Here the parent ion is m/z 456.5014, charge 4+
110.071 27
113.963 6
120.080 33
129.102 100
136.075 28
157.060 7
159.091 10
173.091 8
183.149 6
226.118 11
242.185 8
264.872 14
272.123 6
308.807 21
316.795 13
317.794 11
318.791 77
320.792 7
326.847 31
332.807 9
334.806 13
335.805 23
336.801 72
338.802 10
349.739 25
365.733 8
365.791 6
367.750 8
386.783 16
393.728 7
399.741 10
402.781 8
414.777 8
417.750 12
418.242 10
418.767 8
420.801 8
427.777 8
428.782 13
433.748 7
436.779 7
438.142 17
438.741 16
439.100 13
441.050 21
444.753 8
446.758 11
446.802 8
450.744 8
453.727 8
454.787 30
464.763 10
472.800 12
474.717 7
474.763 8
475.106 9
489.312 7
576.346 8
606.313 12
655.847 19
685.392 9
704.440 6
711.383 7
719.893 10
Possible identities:
- DGVIKVFNDMKVRKSS 90%
Mods: none
Precursor error: -0.3 ppm
Bond coverage: 7 of 15
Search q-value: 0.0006
From protein: Cofilin-1 (CFL1, P23528)
Residues: 9-24
Taxon: Homo sapiens
Order not fixed by the main ion series: D1-V3, F7-D9, V12-S16
Fragment assignments: 576.35 = y5; 704.44 = y6; 418.24 = y7^2; 606.31 = y10^2; 655.85 = y11^2; 719.89 = y12^2; 272.12 = b3; 711.38 = y12-NH3^2; 120.08 = imm. F

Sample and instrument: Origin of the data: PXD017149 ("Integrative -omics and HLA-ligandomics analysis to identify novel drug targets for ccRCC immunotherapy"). The biological material was derived from Homo sapiens. Data were acquired on peptides that had not been treated with a protease. How were the spectra acquired? On LTQ Orbitrap, using HCD.